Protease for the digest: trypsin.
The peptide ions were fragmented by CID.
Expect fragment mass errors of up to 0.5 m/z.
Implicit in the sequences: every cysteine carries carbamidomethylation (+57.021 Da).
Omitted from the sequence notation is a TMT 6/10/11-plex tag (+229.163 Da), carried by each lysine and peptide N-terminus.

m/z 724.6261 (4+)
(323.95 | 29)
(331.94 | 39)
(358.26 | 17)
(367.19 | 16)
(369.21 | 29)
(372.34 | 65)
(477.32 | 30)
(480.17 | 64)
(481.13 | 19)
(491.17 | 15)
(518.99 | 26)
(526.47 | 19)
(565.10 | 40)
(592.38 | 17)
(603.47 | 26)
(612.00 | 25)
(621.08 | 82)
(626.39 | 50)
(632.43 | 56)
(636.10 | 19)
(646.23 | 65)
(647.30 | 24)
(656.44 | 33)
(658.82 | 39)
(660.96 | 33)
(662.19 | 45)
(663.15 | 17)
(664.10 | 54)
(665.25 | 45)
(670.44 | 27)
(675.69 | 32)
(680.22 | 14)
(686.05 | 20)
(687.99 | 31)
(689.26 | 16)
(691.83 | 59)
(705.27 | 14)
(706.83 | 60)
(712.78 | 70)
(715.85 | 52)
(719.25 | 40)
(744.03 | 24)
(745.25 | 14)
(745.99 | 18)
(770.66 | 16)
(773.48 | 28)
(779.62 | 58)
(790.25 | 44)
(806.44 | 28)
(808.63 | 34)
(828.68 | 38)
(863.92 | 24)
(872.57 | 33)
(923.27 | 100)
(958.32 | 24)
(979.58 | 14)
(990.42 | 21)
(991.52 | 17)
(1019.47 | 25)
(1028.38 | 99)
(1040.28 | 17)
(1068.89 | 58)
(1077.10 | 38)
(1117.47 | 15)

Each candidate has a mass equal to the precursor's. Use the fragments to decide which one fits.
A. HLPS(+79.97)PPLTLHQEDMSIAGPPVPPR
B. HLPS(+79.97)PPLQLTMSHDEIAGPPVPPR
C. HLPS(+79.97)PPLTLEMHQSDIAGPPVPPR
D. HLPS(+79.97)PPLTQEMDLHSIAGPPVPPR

D, peptide HLPS(+79.97)PPLTQEMDLHSIAGPPVPPR. Matched b and y ions by option: 24 for A, 21 for B, 22 for C and 27 for D.

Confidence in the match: 95%
Other candidates: HLPSPPLT(+79.97)QEMDLHSIAGPPVPPR (prob. 5%)
Assignments for the first candidate:
367.19 → b1
477.32 → b7-98^2
480.17 → b2
481.13 → b2 M+1
565.10 → y5
621.08 → y12^2
636.10 → b14^3
646.23 → b4-98
647.30 → b4-98 M+1
656.44 → b10-98^2
662.19 → y6
663.15 → y6 M+1
705.27 → b10^2
719.25 → y7
770.66 → b11^2
790.25 → y8
808.63 → y15^2
828.68 → b12^2
872.57 → y16^2
923.27 → y17^2
979.58 → y18^2
990.42 → y10
991.52 → y10 M+1
1028.38 → y19^2
1117.47 → b18^2